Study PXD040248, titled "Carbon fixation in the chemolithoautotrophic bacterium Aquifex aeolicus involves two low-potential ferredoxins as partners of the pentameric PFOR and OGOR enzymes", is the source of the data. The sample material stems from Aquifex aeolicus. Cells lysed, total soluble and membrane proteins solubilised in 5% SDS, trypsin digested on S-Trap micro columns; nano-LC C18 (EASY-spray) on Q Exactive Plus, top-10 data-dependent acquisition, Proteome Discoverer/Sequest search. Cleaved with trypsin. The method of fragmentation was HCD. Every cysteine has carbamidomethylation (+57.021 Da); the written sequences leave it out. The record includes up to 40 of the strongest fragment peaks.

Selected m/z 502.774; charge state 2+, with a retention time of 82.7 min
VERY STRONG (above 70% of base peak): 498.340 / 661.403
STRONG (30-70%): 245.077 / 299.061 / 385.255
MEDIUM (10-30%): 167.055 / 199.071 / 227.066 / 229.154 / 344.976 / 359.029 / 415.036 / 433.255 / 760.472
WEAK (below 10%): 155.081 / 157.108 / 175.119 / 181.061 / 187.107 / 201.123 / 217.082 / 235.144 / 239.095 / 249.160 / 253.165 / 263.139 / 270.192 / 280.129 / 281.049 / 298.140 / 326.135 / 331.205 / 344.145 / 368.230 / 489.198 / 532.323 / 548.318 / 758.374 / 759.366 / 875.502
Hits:
1. EDVYIRPI - confident, 99%
Calculated monoisotopic mass: 1003.5338 Da
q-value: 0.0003
Taxon: Aquifex aeolicus
Specificity: one end was not made by the enzyme
Residues the ladder does not order: P7-I8
Fragment assignments: 217.082 (a2), 227.066 (b2-H2O), 229.154 (y2), 235.144 (VY-CO internal), 245.077 (b2), 263.139 (VY internal), 270.192 (IR internal), 326.135 (b3-H2O), 331.205 (y5^2), 344.145 (b3), 368.230 (y3-NH3), 385.255 (y3), 433.255 (YIR internal), 489.198 (b4-H2O), 498.340 (y4), 532.323 (VYIR internal), 661.403 (y5), 759.366 (b6-NH3), 760.472 (y6), 875.502 (y7)